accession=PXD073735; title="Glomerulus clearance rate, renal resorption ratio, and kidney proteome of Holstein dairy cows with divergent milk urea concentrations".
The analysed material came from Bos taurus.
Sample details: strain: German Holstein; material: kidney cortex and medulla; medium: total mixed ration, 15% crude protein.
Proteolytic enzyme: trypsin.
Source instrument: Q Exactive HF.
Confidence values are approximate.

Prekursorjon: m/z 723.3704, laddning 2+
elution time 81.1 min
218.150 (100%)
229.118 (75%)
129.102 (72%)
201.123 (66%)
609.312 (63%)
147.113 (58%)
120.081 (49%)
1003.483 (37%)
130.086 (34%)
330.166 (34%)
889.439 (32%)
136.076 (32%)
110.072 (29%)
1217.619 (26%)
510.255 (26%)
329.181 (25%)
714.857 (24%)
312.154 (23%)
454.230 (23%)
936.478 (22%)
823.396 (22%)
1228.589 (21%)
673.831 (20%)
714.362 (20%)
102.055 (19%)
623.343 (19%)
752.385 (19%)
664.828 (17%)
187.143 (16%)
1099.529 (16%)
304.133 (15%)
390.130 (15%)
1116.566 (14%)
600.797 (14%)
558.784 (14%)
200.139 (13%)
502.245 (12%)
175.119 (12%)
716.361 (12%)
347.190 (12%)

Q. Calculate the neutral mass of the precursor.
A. The m/z less the proton mass (1.00728), all multiplied by 2, is 1444.726 Da.

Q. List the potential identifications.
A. VETLNHELYEAK
Confidence: 0.99

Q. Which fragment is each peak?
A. 102.06: imm. E, 110.07: imm. H, 129.10: y1-H2O+, 130.09: y1-NH3+, 136.08: imm. Y, 147.11: y1+, 200.14: y2-H2O+, 201.12: a2+, 218.15: y2+, 229.12: b2+, 312.15: b3-H2O+, 329.18: y3-H2O+, 330.17: b3+, 347.19: y3+, 502.25: y8++, 510.26: y4+, 558.78: y9++, 600.80: y10-NH3++, 609.31: y10++, 623.34: y5+, 664.83: y11-H2O++, 673.83: y11++, 714.36: precursor-H2O++, 714.86: precursor-NH3++, 752.39: y6+, 823.40: b7+, 889.44: y7+, 936.48: b8+, 1003.48: y8+, 1099.53: b9+, 1116.57: y9+, 1217.62: y10+, 1228.59: b10+

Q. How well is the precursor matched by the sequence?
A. The mass error is +4.5 ppm, as the calculated m/z is 723.3672.